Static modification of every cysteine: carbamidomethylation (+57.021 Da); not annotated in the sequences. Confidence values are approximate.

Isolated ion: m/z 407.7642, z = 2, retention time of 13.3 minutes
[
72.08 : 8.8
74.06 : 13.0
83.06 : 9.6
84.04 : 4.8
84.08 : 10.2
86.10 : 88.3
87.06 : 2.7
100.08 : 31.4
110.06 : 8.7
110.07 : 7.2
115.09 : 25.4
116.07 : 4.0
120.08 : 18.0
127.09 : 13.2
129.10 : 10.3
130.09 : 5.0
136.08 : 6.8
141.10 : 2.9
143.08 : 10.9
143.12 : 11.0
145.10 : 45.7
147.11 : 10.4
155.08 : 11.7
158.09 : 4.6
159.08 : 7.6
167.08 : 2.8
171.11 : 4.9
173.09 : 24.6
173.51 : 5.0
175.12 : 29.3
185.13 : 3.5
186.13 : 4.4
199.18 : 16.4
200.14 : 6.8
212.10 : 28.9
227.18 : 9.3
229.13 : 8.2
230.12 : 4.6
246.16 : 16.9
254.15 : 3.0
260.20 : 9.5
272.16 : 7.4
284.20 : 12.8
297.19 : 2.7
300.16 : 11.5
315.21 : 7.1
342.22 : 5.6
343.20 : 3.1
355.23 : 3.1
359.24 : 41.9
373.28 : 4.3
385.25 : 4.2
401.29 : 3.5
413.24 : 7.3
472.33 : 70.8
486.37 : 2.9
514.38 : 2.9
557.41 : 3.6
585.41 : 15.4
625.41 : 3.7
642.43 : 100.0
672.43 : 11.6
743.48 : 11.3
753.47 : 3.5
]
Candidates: {"ATGLLIAR": 0.99}
Chemical formula: C36H67N11O10; Calculated monoisotopic mass: 813.5072 Da; Precursor error: +8.1 ppm; Bond coverage: 7 of 7; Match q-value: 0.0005; Protein match: Large ribosomal subunit protein uL18 (RPL5, P26321); Residues: 100-107; Organism: Saccharomyces cerevisiae; Observed mass: 813.514 Da; Stretches of unproven order: none
Peak identities: [(642.43, "y6"), (86.10, "imm(L/I)"), (472.33, "y4"), (145.10, "a2"), (359.24, "y3"), (175.12, "y1"), (212.10, "b3-H2O"), (173.09, "b2"), (246.16, "y2"), (199.18, "int LL-CO"), (585.41, "y5"), (74.06, "imm(T)"), (284.20, "int GLL"), (155.08, "b2-H2O"), (743.48, "y7"), (143.12, "int GL-CO"), (227.18, "int LL"), (229.13, "y2-NH3"), (159.08, "int TG"), (272.16, "int TGL"), (315.21, "a4"), (342.22, "y3-NH3"), (171.11, "int GL"), (158.09, "y1-NH3"), (230.12, "b3"), (385.25, "int TGLL"), (625.41, "y6-NH3"), (185.13, "int IA"), (343.20, "b4"), (254.15, "int TGL-H2O")]

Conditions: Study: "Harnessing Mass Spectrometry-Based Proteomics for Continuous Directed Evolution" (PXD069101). Sample organism: Saccharomyces cerevisiae. Experimental condition: method: nano C18 LC, Orbitrap Fusion DDA, label-free. Proteins were proteolysed with trypsin. Ion dissociation was performed by HCD.